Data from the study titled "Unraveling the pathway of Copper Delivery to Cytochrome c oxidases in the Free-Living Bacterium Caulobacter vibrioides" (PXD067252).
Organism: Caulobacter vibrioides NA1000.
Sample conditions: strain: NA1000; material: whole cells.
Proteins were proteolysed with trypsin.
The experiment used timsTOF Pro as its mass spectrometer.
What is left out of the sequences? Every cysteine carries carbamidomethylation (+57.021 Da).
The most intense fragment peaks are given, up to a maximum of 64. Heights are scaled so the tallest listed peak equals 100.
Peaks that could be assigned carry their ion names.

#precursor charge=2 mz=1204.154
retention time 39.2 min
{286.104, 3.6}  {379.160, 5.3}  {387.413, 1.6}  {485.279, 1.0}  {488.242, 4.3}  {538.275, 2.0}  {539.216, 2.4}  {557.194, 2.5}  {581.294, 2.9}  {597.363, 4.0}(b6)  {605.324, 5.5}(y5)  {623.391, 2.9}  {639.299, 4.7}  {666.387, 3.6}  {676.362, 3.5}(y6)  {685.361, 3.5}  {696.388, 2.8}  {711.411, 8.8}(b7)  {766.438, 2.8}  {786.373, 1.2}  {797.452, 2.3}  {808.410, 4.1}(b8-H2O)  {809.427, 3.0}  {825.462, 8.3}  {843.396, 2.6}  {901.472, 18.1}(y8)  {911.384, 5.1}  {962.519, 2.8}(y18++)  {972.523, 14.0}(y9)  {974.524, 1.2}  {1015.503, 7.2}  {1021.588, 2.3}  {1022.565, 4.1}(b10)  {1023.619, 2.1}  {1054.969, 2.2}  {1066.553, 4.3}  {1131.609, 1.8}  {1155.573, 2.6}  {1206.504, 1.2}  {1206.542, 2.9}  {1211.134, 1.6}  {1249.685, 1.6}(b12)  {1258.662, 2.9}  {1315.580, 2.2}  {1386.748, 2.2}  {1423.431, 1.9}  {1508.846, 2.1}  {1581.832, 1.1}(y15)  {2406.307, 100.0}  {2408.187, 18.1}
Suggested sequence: LAGELLNDPVQVSVAPQATTVER
How sure: favoured
Lower-ranked matches: LAGELLNNPVQVSVAPQATTVER with an M+1 precursor - outside chance
Another sequence also explains some of the peaks.